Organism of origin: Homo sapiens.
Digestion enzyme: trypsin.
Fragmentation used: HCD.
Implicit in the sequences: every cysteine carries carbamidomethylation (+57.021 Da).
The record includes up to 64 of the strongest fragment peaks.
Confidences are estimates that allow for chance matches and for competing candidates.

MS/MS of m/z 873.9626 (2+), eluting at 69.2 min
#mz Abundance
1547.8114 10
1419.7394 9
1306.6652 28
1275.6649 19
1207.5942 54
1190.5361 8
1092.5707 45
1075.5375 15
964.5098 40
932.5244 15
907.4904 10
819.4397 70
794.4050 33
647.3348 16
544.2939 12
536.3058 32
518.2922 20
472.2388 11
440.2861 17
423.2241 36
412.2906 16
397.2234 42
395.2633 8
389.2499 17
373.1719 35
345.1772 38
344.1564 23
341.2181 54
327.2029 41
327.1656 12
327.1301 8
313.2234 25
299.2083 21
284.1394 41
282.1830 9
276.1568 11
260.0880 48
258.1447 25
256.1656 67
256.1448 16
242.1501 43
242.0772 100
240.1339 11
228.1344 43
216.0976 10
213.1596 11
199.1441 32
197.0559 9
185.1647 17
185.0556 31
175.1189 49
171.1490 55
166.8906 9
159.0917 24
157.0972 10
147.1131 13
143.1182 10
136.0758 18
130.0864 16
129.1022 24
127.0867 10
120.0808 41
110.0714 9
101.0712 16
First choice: VVGALVDQGIFEELTR at M+1 - highly likely
Modified residues: none
Formula: C78H128N20O25
Calculated mass: 1744.9359 Da
Bond coverage: 13 of 15
Source protein: TBC1 domain family member 9B (TBC1D9B, Q66K14)
Species: Homo sapiens
Interpreted peaks:
ion	m/z
b3	256.17
a2	171.15
int. VGAL	341.22
y10	1207.59
y1	175.12
y9	1092.57
int. VGA	228.13
int. GAL	242.15
imm(F)	120.08
b4	327.20
y8	964.51
y6	794.41
b2	199.14
y11	1306.67
a4	299.21
y4	518.29
y3	389.25
b5	440.29
y5	647.33
imm(Q)	101.07
a5	412.29
y9-NH3	1075.54
y14	1547.81
y7	907.49
y12	1419.74